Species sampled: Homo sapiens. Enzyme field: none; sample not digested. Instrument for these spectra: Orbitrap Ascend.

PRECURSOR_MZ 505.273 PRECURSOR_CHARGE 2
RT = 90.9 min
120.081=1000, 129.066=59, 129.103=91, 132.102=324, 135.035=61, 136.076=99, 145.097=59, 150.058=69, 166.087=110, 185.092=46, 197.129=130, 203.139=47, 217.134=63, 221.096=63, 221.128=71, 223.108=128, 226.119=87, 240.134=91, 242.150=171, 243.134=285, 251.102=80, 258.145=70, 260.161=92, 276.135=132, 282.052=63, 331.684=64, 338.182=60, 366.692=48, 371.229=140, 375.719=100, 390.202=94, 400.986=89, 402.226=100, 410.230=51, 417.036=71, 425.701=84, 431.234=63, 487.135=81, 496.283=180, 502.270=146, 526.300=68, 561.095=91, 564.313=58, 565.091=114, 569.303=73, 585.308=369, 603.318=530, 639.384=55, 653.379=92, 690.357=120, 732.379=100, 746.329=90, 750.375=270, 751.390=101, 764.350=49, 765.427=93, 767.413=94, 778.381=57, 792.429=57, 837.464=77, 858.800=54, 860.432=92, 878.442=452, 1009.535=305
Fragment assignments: Imm-F (120.081), y1 (132.102), b2-H2O (240.134), y2-H2O (242.150), y2-NH3 (243.134), b2 (258.145), y2 (260.161), int FQ (276.135), b6-H2O++ (366.692), b3 (371.229), y3-NH3 (390.202), b4 (502.270), b5-H2O (585.308), b5 (603.318), b6-H2O (732.379), b7-H2O (860.432), b7 (878.442), precursor (1009.535)
Sequence: KEIMTFQL (confident)
PTMs: none | Calculated monoisotopic mass: 1008.5314 Da | Bonds covered: 6 of 7 | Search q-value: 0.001 | Observed mass: 1008.531 Da | Order not fixed by the main ion series: K1-E2